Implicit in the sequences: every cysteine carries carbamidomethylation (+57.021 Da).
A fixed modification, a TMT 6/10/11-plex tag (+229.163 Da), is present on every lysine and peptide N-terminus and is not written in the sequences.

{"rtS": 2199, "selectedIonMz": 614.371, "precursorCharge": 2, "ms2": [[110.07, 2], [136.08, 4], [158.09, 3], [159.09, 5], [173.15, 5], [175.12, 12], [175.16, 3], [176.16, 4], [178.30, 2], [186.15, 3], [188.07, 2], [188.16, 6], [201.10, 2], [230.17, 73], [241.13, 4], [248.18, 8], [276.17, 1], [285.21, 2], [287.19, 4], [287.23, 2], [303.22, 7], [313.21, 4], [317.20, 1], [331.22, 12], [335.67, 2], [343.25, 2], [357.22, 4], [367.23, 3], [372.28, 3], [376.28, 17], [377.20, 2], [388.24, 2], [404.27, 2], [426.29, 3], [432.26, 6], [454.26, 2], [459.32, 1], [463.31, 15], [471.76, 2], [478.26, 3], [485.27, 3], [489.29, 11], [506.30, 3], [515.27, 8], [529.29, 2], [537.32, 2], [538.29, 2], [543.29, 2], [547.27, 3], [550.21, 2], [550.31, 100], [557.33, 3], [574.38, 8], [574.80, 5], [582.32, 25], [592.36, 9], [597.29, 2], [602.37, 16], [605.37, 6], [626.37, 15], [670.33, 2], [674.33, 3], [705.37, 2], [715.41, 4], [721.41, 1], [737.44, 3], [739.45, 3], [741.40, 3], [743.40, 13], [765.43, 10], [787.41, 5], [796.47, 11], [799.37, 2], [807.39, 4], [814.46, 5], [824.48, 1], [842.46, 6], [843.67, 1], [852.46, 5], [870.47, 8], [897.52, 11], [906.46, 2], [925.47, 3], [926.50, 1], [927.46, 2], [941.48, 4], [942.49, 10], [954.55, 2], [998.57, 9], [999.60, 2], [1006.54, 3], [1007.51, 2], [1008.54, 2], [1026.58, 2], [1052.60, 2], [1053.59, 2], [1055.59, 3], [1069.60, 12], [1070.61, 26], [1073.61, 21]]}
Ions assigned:
| m/z | ion |
|---|---|
| 376.28 | y1 |
| 463.31 | y2 |
| 626.37 | y3 |
| 739.45 | y4 |
| 796.47 | y5 |
| 897.52 | y6 |
| 331.22 | b1 |
| 432.26 | b2 |
| 489.29 | b3 |
| 602.37 | b4 |
| 765.43 | b5 |
| 852.46 | b6 |
| 303.22 | a1 |
| 404.27 | a2 |
| 574.38 | a4 |
| 737.44 | a5 |
| 605.37 | parent-H2O(2+) |
| 136.08 | imm Y |
| 230.17 | tag ion |
Candidates:
1) TTGLYSK | very high, 99%
Calculated monoisotopic mass: 1226.7276 Da
Bond coverage: 6 of 6
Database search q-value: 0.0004
From protein: Carboxypeptidase D (Cpd, O89001)
Observed mass: 1226.727 Da

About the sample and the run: Species listed for the study: Homo sapiens and Mus musculus. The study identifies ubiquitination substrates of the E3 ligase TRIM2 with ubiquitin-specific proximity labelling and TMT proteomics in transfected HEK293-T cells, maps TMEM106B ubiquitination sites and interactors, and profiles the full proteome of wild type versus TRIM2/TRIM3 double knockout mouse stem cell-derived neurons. Experimental condition: method: TMT isobaric labelling, high pH reversed-phase fractionation, nanoLC-MS/MS DDA; fraction: fraction 3. Proteins were cut into peptides with trypsin. How were the ions fragmented? By HCD.